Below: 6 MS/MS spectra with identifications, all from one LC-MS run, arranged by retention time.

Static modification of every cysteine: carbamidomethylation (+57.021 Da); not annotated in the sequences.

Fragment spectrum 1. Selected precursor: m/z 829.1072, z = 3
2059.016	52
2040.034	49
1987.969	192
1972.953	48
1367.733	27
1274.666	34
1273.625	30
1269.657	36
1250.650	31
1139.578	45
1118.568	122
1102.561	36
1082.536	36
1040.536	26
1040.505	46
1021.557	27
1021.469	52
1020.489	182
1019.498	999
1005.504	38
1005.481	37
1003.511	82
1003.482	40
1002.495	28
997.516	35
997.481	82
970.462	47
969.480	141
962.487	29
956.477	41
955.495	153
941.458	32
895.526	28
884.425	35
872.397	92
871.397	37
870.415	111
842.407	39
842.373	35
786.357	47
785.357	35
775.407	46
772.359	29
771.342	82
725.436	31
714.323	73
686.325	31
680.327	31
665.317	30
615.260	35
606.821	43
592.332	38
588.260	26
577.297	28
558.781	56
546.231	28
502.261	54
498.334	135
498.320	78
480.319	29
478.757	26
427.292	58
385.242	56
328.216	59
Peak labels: 775.407 = y6+, 1019.498 = y8+, 1118.568 = y9+, 1274.666 = y11+, 1987.969 = y18+, 2059.016 = y19+, 427.292 = b4+, 498.334 = b5+, 895.526 = b9+, 1367.733 = b14+, 480.319 = b5-H2O+, 1250.650 = b13-H2O+, 615.260 = internal-PQTAGC
Assignment: TLIVAPQTAGCVGVVPM[+15.9949]QCLQVK
Estimated confidence: 0.90
Competing matches: n/a

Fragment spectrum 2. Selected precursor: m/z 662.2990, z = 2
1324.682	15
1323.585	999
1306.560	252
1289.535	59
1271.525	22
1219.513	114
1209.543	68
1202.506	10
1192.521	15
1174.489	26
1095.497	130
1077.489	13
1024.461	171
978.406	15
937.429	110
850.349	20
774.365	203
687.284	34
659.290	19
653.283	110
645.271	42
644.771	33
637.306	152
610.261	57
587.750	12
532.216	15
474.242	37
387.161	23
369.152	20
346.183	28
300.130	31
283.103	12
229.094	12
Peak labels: 346.183 = y3+, 474.242 = y4+, 637.306 = y5+, 774.365 = y6+, 937.429 = y7+, 1024.461 = y8+, 1095.497 = y9+, 1209.543 = y10+, 229.094 = b2+, 300.130 = b3+, 387.161 = b4+, 687.284 = b6+, 850.349 = b7+, 978.406 = b8+, 1077.489 = y9-H2O+, 1192.521 = y10-NH3+, 283.103 = b3-NH3+, 369.152 = b4-H2O+, 532.216 = b5-H2O+, 659.290 = a6+, 653.283 = prec-H2O++, 1323.585 = prec+
Assignment: NNASYHYQGNR
Estimated confidence: 0.99
Competing matches: n/a

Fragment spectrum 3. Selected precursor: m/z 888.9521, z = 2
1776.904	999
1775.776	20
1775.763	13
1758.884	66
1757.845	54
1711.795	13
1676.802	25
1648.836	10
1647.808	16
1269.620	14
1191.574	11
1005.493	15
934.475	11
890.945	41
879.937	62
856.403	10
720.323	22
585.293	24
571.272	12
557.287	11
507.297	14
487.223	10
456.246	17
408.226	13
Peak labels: 408.226 = y3+, 507.297 = y4+, 1648.836 = y15+, 456.246 = b4+, 571.272 = b5+, 856.403 = b8+, 879.937 = prec-H2O++, 1776.904 = prec+
Assignment: KPTEDGEVTAIEVFNK
Estimated confidence: 0.90
Competing matches: n/a

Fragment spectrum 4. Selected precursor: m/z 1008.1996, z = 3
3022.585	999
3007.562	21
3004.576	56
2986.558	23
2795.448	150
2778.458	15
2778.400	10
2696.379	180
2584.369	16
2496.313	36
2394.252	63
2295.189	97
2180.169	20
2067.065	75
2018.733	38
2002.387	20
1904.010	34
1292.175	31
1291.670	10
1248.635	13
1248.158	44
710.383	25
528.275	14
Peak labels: 1904.010 = y17+, 2067.065 = y18+, 2180.169 = y19+, 2295.189 = y20+, 2394.252 = y21+, 1248.158 = y22++, 1291.670 = y23++, 2696.379 = y24+, 2795.448 = y25+, 528.275 = b5+, 2778.400 = y25-NH3+, 710.383 = b7-H2O+, 3022.585 = prec+
Assignment: NIVNSTVDIYPSQVKDVMTISSKENLK
Estimated confidence: 0.90
Competing matches: n/a

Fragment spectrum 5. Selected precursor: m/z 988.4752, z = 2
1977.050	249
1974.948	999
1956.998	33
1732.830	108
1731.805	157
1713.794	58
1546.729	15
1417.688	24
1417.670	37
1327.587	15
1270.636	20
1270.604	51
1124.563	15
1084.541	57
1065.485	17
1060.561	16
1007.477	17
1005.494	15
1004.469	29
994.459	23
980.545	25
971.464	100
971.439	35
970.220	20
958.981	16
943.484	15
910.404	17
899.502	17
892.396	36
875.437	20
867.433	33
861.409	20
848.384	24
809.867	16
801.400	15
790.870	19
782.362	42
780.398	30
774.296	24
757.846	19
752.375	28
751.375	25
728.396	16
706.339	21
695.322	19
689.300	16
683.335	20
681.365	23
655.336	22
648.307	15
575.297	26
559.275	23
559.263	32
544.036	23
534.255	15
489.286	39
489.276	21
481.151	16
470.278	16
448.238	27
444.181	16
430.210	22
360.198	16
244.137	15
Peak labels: 489.276 = y4+, 751.375 = y6+, 971.464 = y8+, 1084.541 = y9+, 1270.604 = y11+, 1417.670 = y12+, 1731.805 = y14+, 559.275 = b4+, 706.339 = b5+, 892.396 = b7+, 1005.494 = b8+, 534.255 = y9-NH3++, 1713.794 = y14-H2O+, 689.300 = b5-NH3+, 575.297 = internal-IWQF
Assignment: MIWQFGELGYDFSINR
Estimated confidence: 0.90
Competing matches: n/a

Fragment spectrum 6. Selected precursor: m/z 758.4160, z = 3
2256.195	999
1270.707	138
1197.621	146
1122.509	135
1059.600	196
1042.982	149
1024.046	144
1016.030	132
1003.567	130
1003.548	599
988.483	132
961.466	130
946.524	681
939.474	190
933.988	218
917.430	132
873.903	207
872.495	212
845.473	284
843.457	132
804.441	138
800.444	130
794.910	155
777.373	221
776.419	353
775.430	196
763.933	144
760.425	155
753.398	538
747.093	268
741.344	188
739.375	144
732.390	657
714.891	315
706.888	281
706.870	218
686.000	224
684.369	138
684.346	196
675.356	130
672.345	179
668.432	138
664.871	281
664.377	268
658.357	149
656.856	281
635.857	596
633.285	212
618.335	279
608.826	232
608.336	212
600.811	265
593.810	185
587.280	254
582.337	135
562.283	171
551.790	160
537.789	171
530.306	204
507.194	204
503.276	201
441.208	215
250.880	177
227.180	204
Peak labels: 618.335 = y6+, 732.390 = y7+, 845.473 = y8+, 946.524 = y9+, 1059.600 = y10+, 530.306 = y10++, 1270.707 = y12+, 635.857 = y12++, 1024.046 = y19++, 227.180 = b2+, 562.283 = b5+, 776.419 = b7+, 1003.548 = b9+, 684.369 = y13-NH3++, 933.988 = y18-NH3++, 1197.621 = b11-NH3+
Assignment: IIYGDLTINPNITLNIEAGTK
Estimated confidence: 0.90
Competing matches: n/a

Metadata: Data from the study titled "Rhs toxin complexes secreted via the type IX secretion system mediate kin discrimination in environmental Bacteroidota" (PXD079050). Material from Chryseobacterium nematophagum was analysed. Peptides were generated by digestion with trypsin. The spectra were recorded on timsTOF HT.